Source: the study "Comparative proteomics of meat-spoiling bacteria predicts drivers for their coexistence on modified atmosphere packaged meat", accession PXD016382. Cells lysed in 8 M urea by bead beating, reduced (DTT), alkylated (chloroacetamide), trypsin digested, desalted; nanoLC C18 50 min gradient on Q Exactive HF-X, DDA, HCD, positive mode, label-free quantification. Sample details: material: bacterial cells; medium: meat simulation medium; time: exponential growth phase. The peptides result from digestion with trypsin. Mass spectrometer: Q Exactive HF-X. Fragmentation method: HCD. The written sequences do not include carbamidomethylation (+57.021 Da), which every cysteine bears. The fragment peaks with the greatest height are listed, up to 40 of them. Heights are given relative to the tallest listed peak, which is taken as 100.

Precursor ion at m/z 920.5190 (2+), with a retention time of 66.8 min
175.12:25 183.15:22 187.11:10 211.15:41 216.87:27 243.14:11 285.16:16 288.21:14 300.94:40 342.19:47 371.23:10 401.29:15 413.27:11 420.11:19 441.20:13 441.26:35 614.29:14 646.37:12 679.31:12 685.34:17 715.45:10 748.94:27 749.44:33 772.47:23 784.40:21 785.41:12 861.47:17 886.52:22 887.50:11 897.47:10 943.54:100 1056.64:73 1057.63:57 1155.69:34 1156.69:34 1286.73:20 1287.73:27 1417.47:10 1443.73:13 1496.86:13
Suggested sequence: N(+0.98)DIPLMVLGNGSNLIIR
Confidence: firm, 98%
Mods: deamidation on N1; Formula: C80H138N22O25S; Precursor mass error: +16.9 ppm; Explained intensity: 59%; Cleavages seen: 12 of 16; Observed mass: 1839.023 Da
Identified fragments: 943.54 y9+; 1056.64 y10+; 342.19 internal PLM; 1156.69 y11+ 13C; 1155.69 y11+; 749.44 y14++ 13C; 748.94 y14++; 1287.73 y12+ 13C; 175.12 y1+; 772.47 y7+; 886.52 y8+; 784.40 b7+; 1286.73 y12+; 685.34 b6+; 401.29 y3+; 288.21 y2+; 1496.86 y14+; 441.20 b4+; 897.47 b8+; 715.45 y6+